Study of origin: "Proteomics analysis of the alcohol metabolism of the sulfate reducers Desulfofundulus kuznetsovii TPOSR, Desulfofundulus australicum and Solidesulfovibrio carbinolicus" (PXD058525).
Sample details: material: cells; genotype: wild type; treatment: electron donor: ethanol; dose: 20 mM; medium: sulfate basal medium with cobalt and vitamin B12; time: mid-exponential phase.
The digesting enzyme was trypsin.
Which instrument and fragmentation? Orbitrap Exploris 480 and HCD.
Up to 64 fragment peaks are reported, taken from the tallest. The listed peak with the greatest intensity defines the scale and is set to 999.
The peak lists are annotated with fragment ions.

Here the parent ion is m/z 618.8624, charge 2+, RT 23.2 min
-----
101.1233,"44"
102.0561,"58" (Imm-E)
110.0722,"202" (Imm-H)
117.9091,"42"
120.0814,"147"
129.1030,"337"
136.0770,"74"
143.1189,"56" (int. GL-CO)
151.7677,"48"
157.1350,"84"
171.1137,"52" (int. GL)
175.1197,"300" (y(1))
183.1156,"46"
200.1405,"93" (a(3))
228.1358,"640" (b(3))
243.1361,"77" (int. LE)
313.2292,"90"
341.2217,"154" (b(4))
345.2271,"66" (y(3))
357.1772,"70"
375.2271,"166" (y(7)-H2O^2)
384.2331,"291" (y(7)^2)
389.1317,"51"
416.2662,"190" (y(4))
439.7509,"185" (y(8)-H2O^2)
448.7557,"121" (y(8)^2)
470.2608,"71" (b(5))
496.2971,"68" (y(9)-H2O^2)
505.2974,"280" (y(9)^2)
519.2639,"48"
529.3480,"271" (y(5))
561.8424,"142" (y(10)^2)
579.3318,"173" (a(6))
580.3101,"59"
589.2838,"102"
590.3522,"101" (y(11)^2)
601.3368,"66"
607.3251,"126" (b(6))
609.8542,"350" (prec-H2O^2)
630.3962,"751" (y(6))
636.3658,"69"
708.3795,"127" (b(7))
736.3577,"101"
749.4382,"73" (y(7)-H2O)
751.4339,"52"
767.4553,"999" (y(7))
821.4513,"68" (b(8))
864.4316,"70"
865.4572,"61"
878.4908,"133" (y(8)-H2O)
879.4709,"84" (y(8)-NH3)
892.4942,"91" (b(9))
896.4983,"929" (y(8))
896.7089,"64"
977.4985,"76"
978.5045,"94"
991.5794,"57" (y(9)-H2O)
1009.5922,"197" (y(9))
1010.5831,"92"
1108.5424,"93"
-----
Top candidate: GGLLEHTLAVAR, probability 99%
Formula: C54H93N17O16
Monoisotopic mass: 1235.6986 Da
Precursor mass error: +9.4 ppm
Share of listed intensity explained: 79%
Bonds covered: 10 of 11
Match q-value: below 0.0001
Order not shown by the fragments: V10-A11